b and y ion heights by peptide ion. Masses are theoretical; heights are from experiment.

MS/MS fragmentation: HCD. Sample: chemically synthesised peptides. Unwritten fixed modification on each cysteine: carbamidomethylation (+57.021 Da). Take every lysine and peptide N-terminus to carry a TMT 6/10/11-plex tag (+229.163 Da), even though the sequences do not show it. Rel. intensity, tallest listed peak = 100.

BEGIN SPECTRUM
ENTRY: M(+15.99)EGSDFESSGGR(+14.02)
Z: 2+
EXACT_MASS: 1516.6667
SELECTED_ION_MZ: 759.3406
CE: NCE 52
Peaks
189.135 100.0 <y1>
477.242 55.0 <y5>
753.353 41.0 <y7>
303.178 35.0 <y3>
390.210 29.0 <y4>
246.156 14.0 <y2>
868.380 9.0 <y8>
1012.433 8.0 <y10>
606.284 6.0 <y6>
765.329 6.0 <b5>
377.206 5.0 <b1>
955.412 3.0 <y9>
1141.476 3.0 <y11>
END SPECTRUM

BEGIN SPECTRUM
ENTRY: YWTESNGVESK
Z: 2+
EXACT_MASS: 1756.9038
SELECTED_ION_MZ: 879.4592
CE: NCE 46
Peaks
393.234 100.0 <b1>
579.313 30.0 <b2>
376.276 29.0 <y1>
463.308 27.0 <y2>
680.361 15.0 <b3>
809.403 15.0 <b4>
592.350 14.0 <y3>
748.440 6.0 <y5>
1010.478 6.0 <b6>
896.435 5.0 <b5>
1067.500 4.0 <b7>
691.419 3.0 <y4>
862.483 3.0 <y6>
949.515 3.0 <y7>
END SPECTRUM

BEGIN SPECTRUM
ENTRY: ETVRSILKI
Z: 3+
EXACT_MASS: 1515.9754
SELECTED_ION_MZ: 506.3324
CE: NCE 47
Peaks
460.260 100.0 <b2>
489.360 95.0 <y2>
359.213 66.0 <b1>
602.444 61.0 <y3>
559.329 46.0 <b3>
358.219 43.0 <b4^2>
802.560 15.0 <y5>
401.735 12.0 <b5^2>
579.892 11.0 <y8^2>
458.277 10.0 <b6^2>
715.528 10.0 <y4>
514.819 8.0 <b7^2>
132.102 5.0 <y1>
1028.630 5.0 <b7>
915.546 3.0 <b6>
529.368 2.0 <y7^2>
END SPECTRUM

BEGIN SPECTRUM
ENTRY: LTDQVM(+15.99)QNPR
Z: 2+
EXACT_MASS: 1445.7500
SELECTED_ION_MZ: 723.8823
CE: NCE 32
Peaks
559.329 100.0 <b3>
343.254 43.0 <b1>
786.456 29.0 <b5>
888.436 29.0 <y7>
272.172 28.0 <y2>
687.387 25.0 <b4>
1104.510 15.0 <y9>
444.302 12.0 <b2>
1175.593 10.0 <b8>
514.273 8.0 <y4>
175.119 7.0 <y1>
386.215 7.0 <y3>
933.491 7.0 <b6>
1003.463 6.0 <y8>
1061.550 5.0 <b7>
661.309 4.0 <y5>
760.377 3.0 <y6>
END SPECTRUM

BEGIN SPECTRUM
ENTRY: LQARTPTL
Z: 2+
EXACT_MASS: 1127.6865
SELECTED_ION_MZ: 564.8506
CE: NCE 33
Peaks
349.729 100.0 <b4^2>
330.202 94.0 <y3>
786.447 92.5 <y7>
499.303 88.0 <b7^2>
400.253 74.6 <b5^2>
343.254 73.1 <b1>
471.313 50.7 <b2>
431.250 41.8 <y4>
542.350 35.8 <b3>
658.388 19.4 <y6>
233.150 16.4 <y2>
698.451 14.9 <b4>
587.351 11.9 <y5>
132.102 10.4 <y1>
END SPECTRUM

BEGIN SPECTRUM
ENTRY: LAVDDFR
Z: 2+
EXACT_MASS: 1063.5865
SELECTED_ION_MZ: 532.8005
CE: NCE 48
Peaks
322.187 100.0 <y2>
175.119 40.0 <y1>
343.254 22.0 <b1>
414.291 22.0 <b2>
628.387 8.0 <b4>
743.414 7.0 <b5>
437.214 6.0 <y3>
513.360 5.0 <b3>
722.347 1.0 <y6>
END SPECTRUM

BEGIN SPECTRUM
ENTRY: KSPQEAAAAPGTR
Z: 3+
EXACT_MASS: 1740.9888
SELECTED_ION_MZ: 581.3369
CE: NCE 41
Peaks
585.848 100.0 <b7^2>
514.811 93.0 <b5^2>
550.329 84.0 <b6^2>
621.366 77.0 <b8^2>
175.119 49.0 <y1>
714.389 49.0 <y8>
430.241 46.0 <y4>
450.289 42.0 <b4^2>
1068.543 36.0 <y11>
643.352 35.0 <y7>
572.315 34.0 <y6>
843.432 30.0 <y9>
337.734 29.0 <b2^2>
656.885 25.0 <b9^2>
1155.575 25.0 <y12>
294.218 17.0 <b1^2>
587.428 14.0 <b1>
971.490 11.0 <y10>
674.460 6.0 <b2>
215.624 4.0 <y4^2>
333.188 4.0 <y3>
386.260 4.0 <b3^2>
1241.725 4.0 <b8>
276.167 3.0 <y2>
1028.614 3.0 <b5>
1099.651 3.0 <b6>
1170.688 3.0 <b7>
733.922 2.0 <b11^2>
END SPECTRUM

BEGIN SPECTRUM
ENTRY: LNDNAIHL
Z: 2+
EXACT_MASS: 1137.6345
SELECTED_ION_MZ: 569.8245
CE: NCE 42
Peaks
686.367 100.0 <b4>
757.404 77.0 <b5>
269.161 73.0 <y2>
572.324 61.0 <b3>
457.297 17.0 <b2>
870.488 11.0 <b6>
382.245 2.0 <y3>
END SPECTRUM

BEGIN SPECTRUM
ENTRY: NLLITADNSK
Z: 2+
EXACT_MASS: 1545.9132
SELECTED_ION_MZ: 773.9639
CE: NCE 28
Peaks
864.462 100.0 <y6>
570.381 95.0 <b3>
577.351 88.0 <y3>
683.465 84.0 <b4>
457.297 66.0 <b2>
977.547 63.0 <y7>
970.577 53.0 <b7>
763.415 41.0 <y5>
1090.631 40.0 <y8>
344.213 39.0 <b1>
784.513 33.0 <b5>
692.378 30.0 <y4>
1203.715 16.0 <y9>
376.276 15.0 <y1>
463.308 14.0 <y2>
855.550 14.0 <b6>
1084.620 7.0 <b8>
1171.652 5.0 <b9>
END SPECTRUM